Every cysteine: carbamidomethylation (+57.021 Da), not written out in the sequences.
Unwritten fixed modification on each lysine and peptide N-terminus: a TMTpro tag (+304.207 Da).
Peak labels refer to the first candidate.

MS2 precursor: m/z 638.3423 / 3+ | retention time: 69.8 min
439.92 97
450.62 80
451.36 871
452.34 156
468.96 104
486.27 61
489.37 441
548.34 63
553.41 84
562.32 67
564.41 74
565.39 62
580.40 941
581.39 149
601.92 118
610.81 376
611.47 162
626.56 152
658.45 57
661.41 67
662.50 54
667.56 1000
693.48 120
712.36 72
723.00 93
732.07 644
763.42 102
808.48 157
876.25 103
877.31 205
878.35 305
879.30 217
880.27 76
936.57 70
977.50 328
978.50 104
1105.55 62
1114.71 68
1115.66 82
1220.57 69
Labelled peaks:
- y1 +K, 451.36
- y2 +E, 580.40
- y3 +L, 693.48
- y4 +D, 808.48
- y5 +Q, 936.57
- y5++, 468.96
- y8++ +ADV, 611.47
- b3 +GDA, 548.34
- b6 +GSA, 763.42
- b7 +D, 878.35
- b7++, 439.92
- b8 +V, 977.50
- b8++, 489.37
- b9 +Q, 1105.55
- b9++, 553.41
- b10 +D, 1220.57
- b10++, 610.81
- b11++ +L, 667.56
- b12++ +E, 732.07
- y2-H2O, 562.32
- b10-H2O++, 601.92
- b11-H2O++, 658.45
- b12-H2O++, 723.00
- y1 13C, 452.34
- y2 13C, 581.39
- b7 13C, 879.30
- b8 13C, 978.50
Interpretation: GDAGSADVQDLEK, high, 99%
Mods: only the fixed ones
Formula: C68[13C]14H135N17[15N]4O30
Theoretical neutral mass: 1912.0035 Da
Precursor error: +0.8 ppm
Matched intensity: 86%
Bonds covered: 9 of 12
Precursor neutral mass: 1912.005 Da
Residues the ladder does not order: G1-A3, G4-S5

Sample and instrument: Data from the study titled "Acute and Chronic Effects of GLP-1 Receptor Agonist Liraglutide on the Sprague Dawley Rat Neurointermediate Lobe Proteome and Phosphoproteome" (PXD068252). The specimen is from Rattus norvegicus. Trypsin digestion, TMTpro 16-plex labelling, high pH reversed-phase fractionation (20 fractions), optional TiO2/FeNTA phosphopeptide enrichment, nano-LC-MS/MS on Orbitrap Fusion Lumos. Digestion was done with trypsin. Mass spectrometer Orbitrap Fusion Lumos, fragmentation CID. Low-resolution MS/MS; allow 0.5 m/z on fragment masses.